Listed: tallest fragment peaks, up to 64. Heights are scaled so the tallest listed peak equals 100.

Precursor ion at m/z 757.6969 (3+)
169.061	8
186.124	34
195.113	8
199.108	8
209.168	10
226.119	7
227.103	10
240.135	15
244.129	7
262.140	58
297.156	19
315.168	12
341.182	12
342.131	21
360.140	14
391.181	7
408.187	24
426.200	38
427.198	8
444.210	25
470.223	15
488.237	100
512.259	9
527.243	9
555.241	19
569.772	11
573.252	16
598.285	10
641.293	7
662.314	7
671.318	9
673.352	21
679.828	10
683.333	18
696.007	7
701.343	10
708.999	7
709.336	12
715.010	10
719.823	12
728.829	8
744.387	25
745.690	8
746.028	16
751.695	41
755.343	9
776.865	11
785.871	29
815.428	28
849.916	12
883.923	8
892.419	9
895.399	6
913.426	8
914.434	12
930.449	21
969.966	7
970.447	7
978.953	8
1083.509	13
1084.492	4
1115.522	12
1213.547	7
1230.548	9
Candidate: EGKEEKPDKDGQDAAGKPEDK [very high]
Monoisotopic mass: 2270.0662 Da
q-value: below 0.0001
From protein: Brain abundant membrane attached signal protein 1 (BASP1, A0ABI7YMM6)
Organism: Felis catus
Measured neutral mass: 2270.069 Da
Peak labels:
m/z 262.140: y2
m/z 391.181: y3
m/z 488.237: y4
m/z 673.352: y6
m/z 744.387: y7
m/z 815.428: y8
m/z 930.449: y9
m/z 1115.522: y11
m/z 1230.548: y12
m/z 679.828: y13++
m/z 785.871: y15++
m/z 849.916: y16++
m/z 914.434: y17++
m/z 978.953: y18++
m/z 315.168: b3
m/z 444.210: b4
m/z 573.252: b5
m/z 701.343: b6
m/z 913.426: b8
m/z 1213.547: b11
m/z 671.318: b12++
m/z 728.829: b13++
m/z 892.419: b17++
m/z 244.129: y2-H2O
m/z 470.223: y4-H2O
m/z 776.865: y15-H2O++
m/z 969.966: y18-H2O++
m/z 970.447: y18-NH3++
m/z 169.061: b2-H2O
m/z 297.156: b3-H2O
m/z 426.200: b4-H2O
m/z 555.241: b5-H2O
m/z 683.333: b6-H2O
m/z 895.399: b8-H2O
m/z 512.259: b9-H2O++
m/z 569.772: b10-H2O++
m/z 598.285: b11-H2O++
m/z 662.314: b12-H2O++
m/z 719.823: b13-H2O++
m/z 755.343: b14-H2O++
m/z 883.923: b17-NH3++
m/z 751.695: parent-H2O+++
m/z 186.124: internal GK
m/z 199.108: internal PE-CO
m/z 227.103: internal PE
m/z 341.182: internal KPD
m/z 342.131: internal PED

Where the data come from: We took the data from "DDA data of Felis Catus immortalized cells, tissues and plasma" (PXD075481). This one is from Felis catus. Recorded for this sample: material: brain tissue; health: healthy. The digesting enzyme was trypsin. These are HCD spectra acquired on Q Exactive HF.